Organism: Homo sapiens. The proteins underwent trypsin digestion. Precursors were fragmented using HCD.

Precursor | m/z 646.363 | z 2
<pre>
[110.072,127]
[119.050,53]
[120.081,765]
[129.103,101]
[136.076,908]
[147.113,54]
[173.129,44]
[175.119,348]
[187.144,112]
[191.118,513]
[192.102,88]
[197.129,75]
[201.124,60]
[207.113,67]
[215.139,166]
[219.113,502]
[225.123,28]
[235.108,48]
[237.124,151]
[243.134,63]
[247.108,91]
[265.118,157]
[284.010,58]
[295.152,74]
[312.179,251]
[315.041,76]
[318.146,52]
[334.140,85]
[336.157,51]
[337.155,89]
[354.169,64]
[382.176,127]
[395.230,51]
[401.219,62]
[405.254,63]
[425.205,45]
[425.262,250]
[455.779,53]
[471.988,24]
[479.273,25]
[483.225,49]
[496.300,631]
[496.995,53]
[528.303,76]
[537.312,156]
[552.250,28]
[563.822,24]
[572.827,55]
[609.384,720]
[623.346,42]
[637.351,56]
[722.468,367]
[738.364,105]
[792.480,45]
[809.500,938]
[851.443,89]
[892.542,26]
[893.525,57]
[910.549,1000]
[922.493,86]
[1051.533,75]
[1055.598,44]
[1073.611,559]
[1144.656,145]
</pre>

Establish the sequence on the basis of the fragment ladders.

The precursor at m/z 646.363 with charge 2+ has a neutral mass of 1290.711 Da.

y series from the C-terminal end, starting value H2O + H+ (19.018):
y1 175.119: +156.101 = R
y2 312.179: +137.060 = H
y3 425.262: +113.083 = L/I
y4 496.300: +71.038 = A
y5 609.384: +113.084 = L/I
y6 722.468: +113.084 = L/I
y7 809.500: +87.032 = S
y8 910.549: +101.049 = T
y9 1073.611: +163.062 = Y
y10 1144.656: +71.045 = A
Interval from the last y ion to the full peptide (MH+): 147.06 = F

Start at 1.007 (a proton) and follow the b series from the N-terminus:
b2 219.113: +218.106 = possibly A + F (order not shown)
b3 382.176: +163.063 = Y
b4 483.225: +101.049 = T

The sequence assigned to this spectrum is FAYTSLLAIHR, and its computed mass is 1290.708 Da. The mass differences alone cannot distinguish L from I.

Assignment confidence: 99%
What each peak is: Imm-H at 110.072, Imm-F at 120.081, Imm-Y at 136.076, int. SL-CO at 173.129, y1 at 175.119, a2 at 191.118, int. SL at 201.124, int. AY-CO at 207.113, b2 at 219.113, int. AY at 235.108, int. YT-CO at 237.124, int. YT-H2O at 247.108, int. YT at 265.118, y2-NH3 at 295.152, y2 at 312.179, int. AYT-H2O at 318.146, int. AYT at 336.157, b3 at 382.176, y7++ at 405.254, y3 at 425.262, y8++ at 455.779, y4-NH3 at 479.273, b4 at 483.225, y4 at 496.300, y9-H2O++ at 528.303, y9++ at 537.312, b5-H2O at 552.250, y10-H2O++ at 563.822, y10++ at 572.827, y5 at 609.384, y6 at 722.468, y7-NH3 at 792.480, y7 at 809.500, y8-H2O at 892.542, y8-NH3 at 893.525, y8 at 910.549, y9-H2O at 1055.598, y9 at 1073.611, y10 at 1144.656